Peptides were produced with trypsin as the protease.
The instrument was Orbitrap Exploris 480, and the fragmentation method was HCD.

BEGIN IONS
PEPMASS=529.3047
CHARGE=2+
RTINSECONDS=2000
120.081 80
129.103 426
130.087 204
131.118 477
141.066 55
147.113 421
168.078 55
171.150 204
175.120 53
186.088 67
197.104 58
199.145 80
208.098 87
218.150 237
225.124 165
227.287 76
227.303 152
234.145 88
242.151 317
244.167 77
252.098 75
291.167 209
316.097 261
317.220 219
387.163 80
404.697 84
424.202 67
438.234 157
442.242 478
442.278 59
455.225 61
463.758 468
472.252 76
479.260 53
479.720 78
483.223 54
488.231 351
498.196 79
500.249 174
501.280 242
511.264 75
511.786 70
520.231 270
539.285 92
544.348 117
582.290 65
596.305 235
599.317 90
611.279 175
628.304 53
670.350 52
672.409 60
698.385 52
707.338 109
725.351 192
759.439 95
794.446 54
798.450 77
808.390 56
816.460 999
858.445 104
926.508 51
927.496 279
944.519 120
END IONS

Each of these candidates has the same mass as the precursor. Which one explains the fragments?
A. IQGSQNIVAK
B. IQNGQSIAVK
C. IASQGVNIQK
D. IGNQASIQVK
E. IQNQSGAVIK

Choice A, IQGSQNIVAK.

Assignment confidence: 99%
Peak annotations: 129.103 is y1-18, 130.087 is y1-17, 147.113 is y1, 218.150 is y2, 225.124 is b2-17, 242.151 is b2, 317.220 is y3, 387.163 is internal GSQN, 463.758 is y9-18^2, 544.348 is y5, 611.279 is b6-17, 628.304 is b6, 672.409 is y6, 759.439 is y7, 798.450 is y8-18, 816.460 is y8, 926.508 is y9-18, 927.496 is y9-17, 944.519 is y9